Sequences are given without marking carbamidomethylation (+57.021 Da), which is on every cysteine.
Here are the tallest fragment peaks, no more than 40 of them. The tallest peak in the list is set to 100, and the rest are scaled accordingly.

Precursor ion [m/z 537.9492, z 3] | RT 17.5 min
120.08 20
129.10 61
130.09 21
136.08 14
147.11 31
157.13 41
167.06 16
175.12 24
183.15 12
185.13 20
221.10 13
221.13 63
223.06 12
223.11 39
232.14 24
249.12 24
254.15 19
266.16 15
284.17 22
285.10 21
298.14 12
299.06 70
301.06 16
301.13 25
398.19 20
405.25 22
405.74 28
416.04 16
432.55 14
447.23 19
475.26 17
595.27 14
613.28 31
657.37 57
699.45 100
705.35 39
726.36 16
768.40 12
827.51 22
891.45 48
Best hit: M[Oxidation]HLSQLTQPIYHK (prob. 99%)
Modified residues: oxidation on M1 | Cleavages seen: 8 of 12 | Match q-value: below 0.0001 | Protein: SAM-dependent methyltransferase (VSAL_II1103, B6EPZ1) | Observed mass: 1610.826 Da | Residues whose order the peaks leave open: M1-H2, S4-Q5, T7-Q8, P9-I10
Assignments: {"147.11": "y1", "284.17": "y2", "447.23": "y3", "657.37": "y5", "285.10": "b2", "398.19": "b3", "613.28": "b5", "726.36": "b6", "129.10": "y1-H2O", "130.09": "y1-NH3", "266.16": "y2-H2O", "768.40": "y6-NH3", "221.10": "b2-CH4SO", "595.27": "b5-H2O", "298.14": "b5-H2O^2+", "136.08": "imm(Y)"}

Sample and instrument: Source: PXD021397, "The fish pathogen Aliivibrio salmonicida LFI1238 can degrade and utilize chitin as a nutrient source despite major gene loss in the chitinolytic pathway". The sample was prepared from Aliivibrio salmonicida LFI1238. The sample: strain: LFI1238; medium: minimal medium with 1% beta-chitin as sole carbon source; time: mid-exponential phase. The digest was prepared with trypsin. Note that the data were acquired on Q Exactive with HCD fragmentation.